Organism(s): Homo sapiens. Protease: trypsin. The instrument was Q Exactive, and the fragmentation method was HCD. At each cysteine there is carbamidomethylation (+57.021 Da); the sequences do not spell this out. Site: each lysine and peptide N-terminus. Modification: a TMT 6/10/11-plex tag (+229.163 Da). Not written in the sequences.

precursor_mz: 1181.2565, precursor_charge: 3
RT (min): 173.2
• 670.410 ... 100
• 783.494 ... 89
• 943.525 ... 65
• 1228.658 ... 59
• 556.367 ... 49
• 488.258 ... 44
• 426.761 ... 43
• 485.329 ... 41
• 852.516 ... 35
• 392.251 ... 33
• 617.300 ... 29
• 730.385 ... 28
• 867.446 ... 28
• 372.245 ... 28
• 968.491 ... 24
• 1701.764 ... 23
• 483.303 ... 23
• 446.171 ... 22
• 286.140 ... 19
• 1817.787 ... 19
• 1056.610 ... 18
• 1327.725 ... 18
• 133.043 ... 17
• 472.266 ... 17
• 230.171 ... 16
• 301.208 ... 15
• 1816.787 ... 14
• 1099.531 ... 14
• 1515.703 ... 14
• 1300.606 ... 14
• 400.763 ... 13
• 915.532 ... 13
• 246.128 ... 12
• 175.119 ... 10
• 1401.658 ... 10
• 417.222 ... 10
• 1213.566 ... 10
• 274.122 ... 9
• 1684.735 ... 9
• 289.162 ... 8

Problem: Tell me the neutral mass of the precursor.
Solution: (m/z − 1.00728) × 3 = 3540.748 Da.

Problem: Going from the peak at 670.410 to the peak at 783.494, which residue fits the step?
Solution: The peaks are 113.084 apart, matching leucine or isoleucine (L/I) with residue mass 113.084.

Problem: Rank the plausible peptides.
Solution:
#1 AALANLCIGDVITAIDGENTSNMTHLEAQNR | 0.99

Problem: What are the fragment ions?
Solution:
ion	m/z
b5	670.410
b6	783.494
b7	943.525
b10	1228.658
b4	556.367
y4	488.258
b3	485.329
y5	617.300
y6	730.385
y7	867.446
b2	372.245
y8	968.491
y15	1701.764
internal CIGD	446.171
internal IGD	286.140
y16+i	1817.787
b8	1056.610
b11	1327.725
imm C(cam)	133.043
cleaved tag	230.171
b1	301.208
y16	1816.787
y9	1099.531
y13	1515.703
y11	1300.606
a7	915.532
internal LC-CO	246.128
y1	175.119
y12	1401.658
y3	417.222
y10	1213.566
internal LC	274.122
y15-NH3	1684.735
y2	289.162

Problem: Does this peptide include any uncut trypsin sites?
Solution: None present.